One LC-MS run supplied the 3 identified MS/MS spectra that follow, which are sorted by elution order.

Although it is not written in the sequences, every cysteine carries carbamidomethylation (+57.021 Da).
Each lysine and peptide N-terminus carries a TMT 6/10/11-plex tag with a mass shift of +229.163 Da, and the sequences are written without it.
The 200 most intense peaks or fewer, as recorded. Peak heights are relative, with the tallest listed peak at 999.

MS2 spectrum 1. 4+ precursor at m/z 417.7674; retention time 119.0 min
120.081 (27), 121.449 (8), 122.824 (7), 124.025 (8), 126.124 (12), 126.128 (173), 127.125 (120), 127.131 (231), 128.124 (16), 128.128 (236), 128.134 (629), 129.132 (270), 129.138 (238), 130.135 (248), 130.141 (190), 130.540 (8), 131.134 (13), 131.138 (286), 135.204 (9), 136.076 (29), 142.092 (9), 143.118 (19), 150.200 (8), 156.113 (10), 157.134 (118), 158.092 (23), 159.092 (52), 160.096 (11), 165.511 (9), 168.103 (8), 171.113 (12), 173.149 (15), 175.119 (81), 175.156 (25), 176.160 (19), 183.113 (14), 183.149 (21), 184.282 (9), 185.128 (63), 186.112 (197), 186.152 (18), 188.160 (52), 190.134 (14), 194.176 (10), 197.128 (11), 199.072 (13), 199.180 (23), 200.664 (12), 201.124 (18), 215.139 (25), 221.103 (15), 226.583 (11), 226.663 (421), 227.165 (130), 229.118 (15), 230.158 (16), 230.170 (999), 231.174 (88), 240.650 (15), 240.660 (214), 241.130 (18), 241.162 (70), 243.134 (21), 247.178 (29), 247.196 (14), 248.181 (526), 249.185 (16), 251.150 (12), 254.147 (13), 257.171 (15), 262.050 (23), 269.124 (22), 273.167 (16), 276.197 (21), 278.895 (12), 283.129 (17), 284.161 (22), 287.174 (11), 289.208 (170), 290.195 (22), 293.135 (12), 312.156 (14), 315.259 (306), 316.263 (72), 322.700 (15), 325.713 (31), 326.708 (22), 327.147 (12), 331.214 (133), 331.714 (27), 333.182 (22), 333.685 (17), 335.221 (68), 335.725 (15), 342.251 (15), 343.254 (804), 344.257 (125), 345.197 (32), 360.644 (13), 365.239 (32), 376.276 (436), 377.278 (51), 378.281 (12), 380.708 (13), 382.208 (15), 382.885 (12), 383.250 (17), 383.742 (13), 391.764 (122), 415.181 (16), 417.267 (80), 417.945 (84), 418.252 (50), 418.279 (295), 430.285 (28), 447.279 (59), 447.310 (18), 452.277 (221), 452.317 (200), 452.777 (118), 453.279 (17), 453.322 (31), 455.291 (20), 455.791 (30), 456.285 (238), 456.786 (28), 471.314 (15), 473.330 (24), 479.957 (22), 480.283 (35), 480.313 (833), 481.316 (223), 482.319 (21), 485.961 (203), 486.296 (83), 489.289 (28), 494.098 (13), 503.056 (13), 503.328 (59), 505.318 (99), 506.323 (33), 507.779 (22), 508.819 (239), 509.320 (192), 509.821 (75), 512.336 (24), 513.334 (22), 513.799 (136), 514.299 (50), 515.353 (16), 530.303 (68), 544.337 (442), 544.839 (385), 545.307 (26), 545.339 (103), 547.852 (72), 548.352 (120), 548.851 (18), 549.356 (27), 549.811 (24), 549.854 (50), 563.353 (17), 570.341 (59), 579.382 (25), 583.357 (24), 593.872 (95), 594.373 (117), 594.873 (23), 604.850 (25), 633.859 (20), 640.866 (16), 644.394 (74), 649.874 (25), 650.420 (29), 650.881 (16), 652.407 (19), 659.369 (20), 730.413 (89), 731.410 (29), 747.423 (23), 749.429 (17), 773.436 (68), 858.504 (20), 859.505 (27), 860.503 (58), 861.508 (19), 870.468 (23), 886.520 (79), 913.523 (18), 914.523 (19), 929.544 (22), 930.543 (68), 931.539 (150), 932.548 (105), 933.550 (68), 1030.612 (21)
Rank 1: LHVAILEREK picked at isotope +2 [very strong, 99%]
Elemental formula: C70[13C]8H134N18[15N]2O19
Explained intensity: 63%
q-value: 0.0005
Protein: Plectin (PLEC, Q15149)
Measured neutral mass: 1667.040 Da (M+2 peak)
Fragment annotation: 376.276 y1 +K; 505.318 y2 +E; 331.214 y3++ +R; 452.277 y5++ +LE; 508.819 y6++ +I; 544.337 y7++ +A; 593.872 y8++ +V; 343.254 b1 +L; 480.313 b2 +H; 240.660 b2++; 579.382 b3 +V; 290.195 b3++; 650.420 b4 +A; 325.713 b4++; 644.394 y3-NH3; 322.700 y3-NH3++; 773.436 y4-NH3; 886.520 y5-NH3; 315.259 a1; 452.317 a2; 417.267 precursor++++; 143.118 int(VA-CO); 157.134 int(AI-CO); 171.113 int(VA); 185.128 int(AI); 215.139 int(LE-CO); 243.134 int(LE); 230.170 cleaved tag; 126.124 tag reporter; 126.128 tag reporter; 127.125 tag reporter; 127.131 tag reporter; 128.124 tag reporter; 128.128 tag reporter; 128.134 tag reporter; 129.132 tag reporter; 129.138 tag reporter; 130.135 tag reporter; 130.141 tag reporter; 131.134 tag reporter; 131.138 tag reporter; 231.174 cleaved tag 13C; 241.162 b2++ 13C; 316.263 a1 13C; 331.714 y3++ 13C; 344.257 b1 13C; 377.278 y1 13C; 378.281 y1 13C2; 452.777 y5++ 13C; 453.279 y5++ 13C2; 453.322 a2 13C; 481.316 b2 13C; 482.319 b2 13C2; 506.323 y2 13C; 509.320 y6++ 13C; 509.821 y6++ 13C2; 544.839 y7++ 13C; 545.339 y7++ 13C2; 594.373 y8++ 13C; 594.873 y8++ 13C2

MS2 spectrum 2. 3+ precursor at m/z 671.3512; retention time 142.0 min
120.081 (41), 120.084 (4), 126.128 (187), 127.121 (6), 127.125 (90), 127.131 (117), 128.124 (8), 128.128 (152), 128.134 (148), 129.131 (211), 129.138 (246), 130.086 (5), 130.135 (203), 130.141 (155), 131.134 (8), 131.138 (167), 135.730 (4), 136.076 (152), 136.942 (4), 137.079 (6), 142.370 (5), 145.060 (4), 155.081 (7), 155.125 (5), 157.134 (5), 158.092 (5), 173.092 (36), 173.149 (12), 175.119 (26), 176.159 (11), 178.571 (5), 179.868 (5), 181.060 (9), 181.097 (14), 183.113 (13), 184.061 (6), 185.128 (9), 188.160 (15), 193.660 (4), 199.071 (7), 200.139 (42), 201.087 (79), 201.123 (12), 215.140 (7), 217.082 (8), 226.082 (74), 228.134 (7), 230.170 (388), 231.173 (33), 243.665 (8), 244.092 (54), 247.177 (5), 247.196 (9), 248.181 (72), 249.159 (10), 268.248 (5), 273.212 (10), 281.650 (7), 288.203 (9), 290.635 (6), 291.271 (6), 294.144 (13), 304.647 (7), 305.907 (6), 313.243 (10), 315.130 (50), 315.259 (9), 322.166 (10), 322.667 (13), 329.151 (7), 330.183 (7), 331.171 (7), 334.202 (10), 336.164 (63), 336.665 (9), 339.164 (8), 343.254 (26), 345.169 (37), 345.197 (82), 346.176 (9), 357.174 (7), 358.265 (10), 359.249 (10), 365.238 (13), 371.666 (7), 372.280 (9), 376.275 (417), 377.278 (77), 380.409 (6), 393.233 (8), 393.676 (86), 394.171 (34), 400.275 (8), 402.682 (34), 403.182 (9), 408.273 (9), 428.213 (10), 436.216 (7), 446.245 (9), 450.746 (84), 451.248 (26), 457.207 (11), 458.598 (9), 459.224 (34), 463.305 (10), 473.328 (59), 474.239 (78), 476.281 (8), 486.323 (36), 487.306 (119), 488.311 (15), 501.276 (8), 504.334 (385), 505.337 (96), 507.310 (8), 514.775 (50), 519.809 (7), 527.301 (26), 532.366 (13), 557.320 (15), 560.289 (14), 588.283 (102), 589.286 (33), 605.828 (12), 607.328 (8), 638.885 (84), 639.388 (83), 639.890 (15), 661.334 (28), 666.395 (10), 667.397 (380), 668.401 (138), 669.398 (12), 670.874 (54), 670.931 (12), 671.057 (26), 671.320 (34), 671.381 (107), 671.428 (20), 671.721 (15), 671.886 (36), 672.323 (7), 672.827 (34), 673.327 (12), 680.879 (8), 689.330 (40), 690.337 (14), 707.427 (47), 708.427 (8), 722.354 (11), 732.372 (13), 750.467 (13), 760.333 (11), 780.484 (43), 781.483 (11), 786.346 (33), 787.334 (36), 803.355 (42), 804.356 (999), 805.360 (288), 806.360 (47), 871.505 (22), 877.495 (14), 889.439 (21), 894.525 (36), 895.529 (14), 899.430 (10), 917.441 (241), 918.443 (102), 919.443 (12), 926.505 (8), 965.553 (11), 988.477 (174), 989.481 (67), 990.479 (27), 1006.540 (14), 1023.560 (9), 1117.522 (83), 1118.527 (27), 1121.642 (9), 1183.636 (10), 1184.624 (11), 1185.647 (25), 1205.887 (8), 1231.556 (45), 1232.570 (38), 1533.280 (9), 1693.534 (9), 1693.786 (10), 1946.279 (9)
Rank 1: DENTDIAENLYQK picked at isotope +1 [very strong, 99%]
Elemental formula: C81[13C]8H141N19[15N]2O31
Explained intensity: 77%
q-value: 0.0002
Protein: Glycoprotein-N-acetylgalactosamine 3-beta-galactosyltransferase 1 (C1GALT1, Q9NS00)
Measured neutral mass: 2011.032 Da (M+1 peak)
Fragment annotation: 376.275 y1 +K; 504.334 y2 +Q; 667.397 y3 +Y; 334.202 y3++; 780.484 y4 +L; 894.525 y5 +N; 1023.560 y6 +E; 345.197 b1 +D; 474.239 b2 +E; 588.283 b3 +N; 689.330 b4 +T; 804.356 b5 +D; 917.441 b6 +I; 988.477 b7 +A; 1117.522 b8 +E; 1231.556 b9 +N; 358.265 y1-H2O; 359.249 y1-NH3; 486.323 y2-H2O; 487.306 y2-NH3; 877.495 y5-NH3; 1006.540 y6-NH3; 786.346 b5-H2O; 787.334 b5-NH3; 899.430 b6-H2O; 446.245 a2; 560.289 a3; 661.334 a4; 157.134 int(IA-CO); 173.092 int(AE-CO); 185.128 int(IA); 199.071 int(TD-H2O); 200.139 int(NL-CO); 201.087 int(AE); 217.082 int(TD); 226.082 int(EN-H2O); 228.134 int(NL); 244.092 int(EN); 315.130 int(AEN); 339.164 int(ENL-H2O); 357.174 int(ENL); 428.213 int(IAEN); 136.076 imm(Y); 230.170 cleaved tag; 126.128 tag reporter; 127.121 tag reporter; 127.125 tag reporter; 127.131 tag reporter; 128.124 tag reporter; 128.128 tag reporter; 128.134 tag reporter; 129.131 tag reporter; 129.138 tag reporter; 130.135 tag reporter; 130.141 tag reporter; 131.134 tag reporter; 131.138 tag reporter; 137.079 imm(Y) 13C; 231.173 cleaved tag 13C; 377.278 y1 13C; 488.311 y2-NH3 13C; 505.337 y2 13C; 589.286 b3 13C; 668.401 y3 13C; 669.398 y3 13C2; 690.337 b4 13C; 781.483 y4 13C; 805.360 b5 13C; 806.360 b5 13C2; 895.529 y5 13C; 918.443 b6 13C; 919.443 b6 13C2; 989.481 b7 13C; 990.479 b7 13C2; 1118.527 b8 13C; 1232.570 b9 13C

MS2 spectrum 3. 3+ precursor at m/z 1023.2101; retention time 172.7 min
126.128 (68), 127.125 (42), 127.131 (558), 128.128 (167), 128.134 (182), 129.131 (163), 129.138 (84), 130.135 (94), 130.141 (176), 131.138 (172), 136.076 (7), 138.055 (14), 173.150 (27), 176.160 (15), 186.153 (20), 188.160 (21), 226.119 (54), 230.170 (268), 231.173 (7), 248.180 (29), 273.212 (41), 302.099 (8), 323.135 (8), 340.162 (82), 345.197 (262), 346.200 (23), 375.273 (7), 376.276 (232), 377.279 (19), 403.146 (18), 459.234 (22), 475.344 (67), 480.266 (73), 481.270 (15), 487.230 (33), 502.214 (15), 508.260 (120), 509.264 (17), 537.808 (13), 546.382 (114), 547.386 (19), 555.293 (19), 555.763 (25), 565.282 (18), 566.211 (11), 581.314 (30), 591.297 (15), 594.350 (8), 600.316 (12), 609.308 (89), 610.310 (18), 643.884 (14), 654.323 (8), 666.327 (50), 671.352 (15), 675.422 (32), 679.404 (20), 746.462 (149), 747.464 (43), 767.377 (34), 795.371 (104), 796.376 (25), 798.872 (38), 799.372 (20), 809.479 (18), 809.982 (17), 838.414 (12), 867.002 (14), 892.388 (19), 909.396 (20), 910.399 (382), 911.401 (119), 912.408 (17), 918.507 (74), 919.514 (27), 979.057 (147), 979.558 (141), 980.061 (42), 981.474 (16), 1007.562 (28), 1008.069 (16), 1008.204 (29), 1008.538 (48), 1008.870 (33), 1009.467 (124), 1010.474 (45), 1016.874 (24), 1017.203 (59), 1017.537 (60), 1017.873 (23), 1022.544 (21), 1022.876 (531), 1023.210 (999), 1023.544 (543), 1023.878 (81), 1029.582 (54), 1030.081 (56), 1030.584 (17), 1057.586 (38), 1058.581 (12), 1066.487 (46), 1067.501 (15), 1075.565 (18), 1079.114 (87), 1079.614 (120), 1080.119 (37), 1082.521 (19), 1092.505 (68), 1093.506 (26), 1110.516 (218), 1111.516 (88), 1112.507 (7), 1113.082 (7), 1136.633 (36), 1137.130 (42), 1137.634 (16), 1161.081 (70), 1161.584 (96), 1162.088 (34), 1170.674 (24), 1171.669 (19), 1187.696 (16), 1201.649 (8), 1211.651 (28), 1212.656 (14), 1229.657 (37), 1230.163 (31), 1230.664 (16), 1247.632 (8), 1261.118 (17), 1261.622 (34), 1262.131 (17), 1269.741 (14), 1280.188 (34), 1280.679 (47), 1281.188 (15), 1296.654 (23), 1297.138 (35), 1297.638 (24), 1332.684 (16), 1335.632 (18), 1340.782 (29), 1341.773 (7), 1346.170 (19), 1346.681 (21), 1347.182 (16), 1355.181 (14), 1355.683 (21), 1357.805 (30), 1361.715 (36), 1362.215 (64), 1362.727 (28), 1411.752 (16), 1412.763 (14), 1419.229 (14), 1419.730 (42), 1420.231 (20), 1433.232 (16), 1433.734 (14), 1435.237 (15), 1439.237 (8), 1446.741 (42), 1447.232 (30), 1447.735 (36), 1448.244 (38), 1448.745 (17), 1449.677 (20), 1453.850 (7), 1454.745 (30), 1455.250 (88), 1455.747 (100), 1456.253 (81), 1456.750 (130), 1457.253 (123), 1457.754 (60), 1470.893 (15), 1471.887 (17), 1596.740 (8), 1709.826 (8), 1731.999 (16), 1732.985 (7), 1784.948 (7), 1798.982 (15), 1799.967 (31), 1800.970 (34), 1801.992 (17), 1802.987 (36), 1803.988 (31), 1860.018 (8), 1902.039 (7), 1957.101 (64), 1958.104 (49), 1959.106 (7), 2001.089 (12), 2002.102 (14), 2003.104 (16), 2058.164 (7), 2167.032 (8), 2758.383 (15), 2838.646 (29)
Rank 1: DYTGEDVTPQNFLAVLRGDAEAVK picked at isotope +1 [very strong, 99%]
Elemental formula: C130[13C]8H218N32[15N]2O44
Explained intensity: 82%
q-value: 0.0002
Protein: Legumain (LGMN, Q99538)
Measured neutral mass: 3066.608 Da (M+1 peak)
Fragment annotation: 376.276 y1 +K; 475.344 y2 +V; 546.382 y3 +A; 675.422 y4 +E; 746.462 y5 +A; 918.507 y7 +GD; 537.808 y8++ +R; 1187.696 y9 +L; 594.350 y9++; 643.884 y10++ +V; 1357.805 y11 +A; 679.404 y11++; 1470.893 y12 +L; 809.479 y13++ +F; 1731.999 y14 +N; 1957.101 y16 +PQ; 979.057 y16++; 2058.164 y17 +T; 1029.582 y17++; 1079.114 y18++ +V; 1136.633 y19++ +D; 1229.657 y21++ +GE; 1280.188 y22++ +T; 1361.715 y23++ +Y; 345.197 b1 +D; 508.260 b2 +Y; 609.308 b3 +T; 666.327 b4 +G; 795.371 b5 +E; 910.399 b6 +D; 1009.467 b7 +V; 1110.516 b8 +T; 1335.632 b10 +PQ; 1449.677 b11 +N; 1596.740 b12 +F; 1709.826 b13 +L; 1161.081 b19++; 1261.118 b21++ +AE; 1346.170 b23++ +AV; 1057.586 y8-NH3; 1170.674 y9-NH3; 1269.741 y10-NH3; 1340.782 y11-NH3; 1453.850 y12-NH3; 591.297 b3-H2O; 892.388 b6-H2O; 1092.505 b8-H2O; 480.266 a2; 581.314 a3; 767.377 a5; 981.474 a7; 1082.521 a8; 1016.874 precursor-H2O+++; 1017.203 precursor-NH3+++; 1022.876 precursor+++; 226.119 int(PQ); 302.099 int(GED); 340.162 int(PQN); 403.146 int(TGED); 487.230 int(PQNF); 600.316 int(PQNFL); 671.352 int(PQNFLA); 136.076 imm(Y); 230.170 cleaved tag; 126.128 tag reporter; 127.125 tag reporter; 127.131 tag reporter; 128.128 tag reporter; 128.134 tag reporter; 129.131 tag reporter; 129.138 tag reporter; 130.135 tag reporter; 130.141 tag reporter; 131.138 tag reporter; 231.173 cleaved tag 13C; 346.200 b1 13C; 377.279 y1 13C; 481.270 a2 13C; 509.264 b2 13C; 547.386 y3 13C; 610.310 b3 13C; 747.464 y5 13C; 796.376 b5 13C; 809.982 y13++ 13C; 911.401 b6 13C; 912.408 b6 13C2; 919.514 y7 13C; 979.558 y16++ 13C; 980.061 y16++ 13C2; 1010.474 b7 13C; 1017.537 precursor-NH3+++ 13C; 1017.873 precursor-NH3+++ 13C2; 1023.210 precursor+++ 13C; 1023.544 precursor+++ 13C2; 1023.878 precursor+++ 13C3; 1030.081 y17++ 13C; 1030.584 y17++ 13C2; 1058.581 y8-NH3 13C; 1079.614 y18++ 13C; 1080.119 y18++ 13C2; 1093.506 b8-H2O 13C; 1111.516 b8 13C; 1137.130 y19++ 13C; 1137.634 y19++ 13C2; 1161.584 b19++ 13C; 1162.088 b19++ 13C2; 1171.669 y9-NH3 13C; 1230.163 y21++ 13C; 1230.664 y21++ 13C2; 1261.622 b21++ 13C; 1262.131 b21++ 13C2; 1280.679 y22++ 13C; 1281.188 y22++ 13C2; 1346.681 b23++ 13C; 1347.182 b23++ 13C2; 1362.215 y23++ 13C; 1362.727 y23++ 13C2; 1471.887 y12 13C; 1958.104 y16 13C; 1959.106 y16 13C2

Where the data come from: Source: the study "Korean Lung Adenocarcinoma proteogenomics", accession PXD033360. Organism of origin: Homo sapiens. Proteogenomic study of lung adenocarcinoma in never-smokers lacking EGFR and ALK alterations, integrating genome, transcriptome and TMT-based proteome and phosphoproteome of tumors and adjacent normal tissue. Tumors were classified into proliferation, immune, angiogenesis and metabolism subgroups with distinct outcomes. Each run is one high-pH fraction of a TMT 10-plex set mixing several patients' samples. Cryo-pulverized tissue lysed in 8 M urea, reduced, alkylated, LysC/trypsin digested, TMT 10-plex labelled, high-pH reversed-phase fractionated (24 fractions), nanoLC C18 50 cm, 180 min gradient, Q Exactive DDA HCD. Recorded for this sample: material: lung tissue; clinical group: never-smoker lung adenocarcinoma without EGFR or ALK alteration; extract: tryptic peptides, high-pH reversed-phase fraction, global proteome; fraction: 16. The sample was digested using trypsin. The instrument in this experiment was Q Exactive; ions were fragmented by HCD.